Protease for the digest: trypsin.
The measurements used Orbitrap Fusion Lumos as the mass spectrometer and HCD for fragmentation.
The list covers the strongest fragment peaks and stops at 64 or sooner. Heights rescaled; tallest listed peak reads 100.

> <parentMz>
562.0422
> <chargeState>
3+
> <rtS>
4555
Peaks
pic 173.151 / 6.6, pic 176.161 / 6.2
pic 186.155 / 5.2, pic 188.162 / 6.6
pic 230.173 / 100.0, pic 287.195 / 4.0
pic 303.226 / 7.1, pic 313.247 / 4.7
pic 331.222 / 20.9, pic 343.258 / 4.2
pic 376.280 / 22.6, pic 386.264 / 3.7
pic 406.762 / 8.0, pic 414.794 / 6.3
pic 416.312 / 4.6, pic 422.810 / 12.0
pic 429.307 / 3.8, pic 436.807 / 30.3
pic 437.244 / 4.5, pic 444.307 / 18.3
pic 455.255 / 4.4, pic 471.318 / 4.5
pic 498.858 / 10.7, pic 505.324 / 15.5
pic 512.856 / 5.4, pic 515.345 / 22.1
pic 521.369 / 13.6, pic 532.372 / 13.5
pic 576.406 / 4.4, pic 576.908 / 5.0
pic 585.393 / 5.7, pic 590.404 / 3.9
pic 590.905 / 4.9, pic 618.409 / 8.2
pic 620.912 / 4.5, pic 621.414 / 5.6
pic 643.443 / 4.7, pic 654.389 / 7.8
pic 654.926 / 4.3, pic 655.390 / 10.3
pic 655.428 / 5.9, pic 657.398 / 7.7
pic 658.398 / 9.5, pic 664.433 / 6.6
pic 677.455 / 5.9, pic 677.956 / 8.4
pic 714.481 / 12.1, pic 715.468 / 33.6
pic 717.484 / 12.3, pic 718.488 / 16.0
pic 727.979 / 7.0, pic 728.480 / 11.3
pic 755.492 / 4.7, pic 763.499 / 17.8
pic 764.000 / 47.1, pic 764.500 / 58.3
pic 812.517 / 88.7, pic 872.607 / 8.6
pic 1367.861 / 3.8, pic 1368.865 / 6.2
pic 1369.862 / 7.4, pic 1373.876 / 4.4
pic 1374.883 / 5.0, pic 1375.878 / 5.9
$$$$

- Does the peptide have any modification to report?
  Yes. The peptide carries the following: a TMT 6/10/11-plex tag on the N-terminus, a TMT 6/10/11-plex tag on K4 and a TMT 6/10/11-plex tag on K9.

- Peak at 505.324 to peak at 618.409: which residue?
  With a residue mass of 113.084, leucine or isoleucine (L/I) matches the gap of 113.085.

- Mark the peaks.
  230.173 is tag ion, 812.517 is y5, 715.468 is y4, 436.807 is b4++, 376.280 is y1, 515.345 is b3, 331.222 is b1, 444.307 is b2, 505.324 is y2, 872.607 is b4, 677.956 is y8++ M+1, 618.409 is y3, 406.762 is y5++, 303.226 is a1, 655.428 is b8++ M+1, 677.455 is y8++, 585.393 is y6++, 621.414 is y7++ M+1, 590.905 is b7++ M+1, 416.312 is a2, 437.244 is internal-PPLE, 620.912 is y7++, 654.926 is b8++, 590.404 is b7++

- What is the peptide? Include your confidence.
  (+229.16)-TLAK(+229.16)PPLEK(+229.16) (almost certain)

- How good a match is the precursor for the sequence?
  Taking 562.0374 as the calculated m/z, the error equals +8.6 ppm.

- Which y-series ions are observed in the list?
  y1, y2, y3, y4, y5, y6, y7 and y8.